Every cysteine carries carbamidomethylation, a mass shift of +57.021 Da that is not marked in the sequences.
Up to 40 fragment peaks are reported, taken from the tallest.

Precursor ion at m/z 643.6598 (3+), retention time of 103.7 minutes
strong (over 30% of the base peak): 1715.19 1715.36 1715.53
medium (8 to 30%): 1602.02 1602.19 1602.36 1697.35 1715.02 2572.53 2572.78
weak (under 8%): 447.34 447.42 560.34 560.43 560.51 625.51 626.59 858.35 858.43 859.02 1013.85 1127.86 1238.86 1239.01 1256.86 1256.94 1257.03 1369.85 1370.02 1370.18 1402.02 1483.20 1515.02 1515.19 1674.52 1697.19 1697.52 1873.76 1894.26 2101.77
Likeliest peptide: TILSITHDMDEILNADK
How sure: 90%
Next best: -
Modifications: none | Chemical formula: C82H137N21O30S | Cleavages seen: 8 of 16 | Protein match: Energy-coupling factor transporter ATP-binding protein EcfA1 (ecfA1, Q6MSQ1) | Residues: 327-343 | Precursor neutral mass: 1927.958 Da | Residues whose order the peaks leave open: T1-I2, T6-D10, N14-K17
Explained peaks: {"1715.19": "y15", "1602.19": "y14", "1697.19": "y15-H2O", "1256.86": "b11", "560.43": "y5", "1402.02": "y12", "858.35": "y15^2", "1370.02": "b12", "1515.19": "y13", "1483.20": "b13", "1127.86": "b10", "1238.86": "b11-H2O", "447.34": "y4"}

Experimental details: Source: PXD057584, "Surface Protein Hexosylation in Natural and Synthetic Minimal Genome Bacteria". The study's record names Mycoplasmoides genitalium G37 and Mycoplasma mycoides subsp. capri str. GM12. Recorded for this sample: strain: JCVI-Syn3A; material: membrane-enriched cell fraction; genotype: synthetic minimal genome; medium: SP4 medium with 3 mg/mL maltose; time: stationary phase; extract: trypsin/Lys-C digest, C18 cleanup. Proteins were subjected to digestion with trypsin. Spectra from LTQ Orbitrap Velos Pro. Fragments were measured at unit resolution, so match them within 0.5 m/z.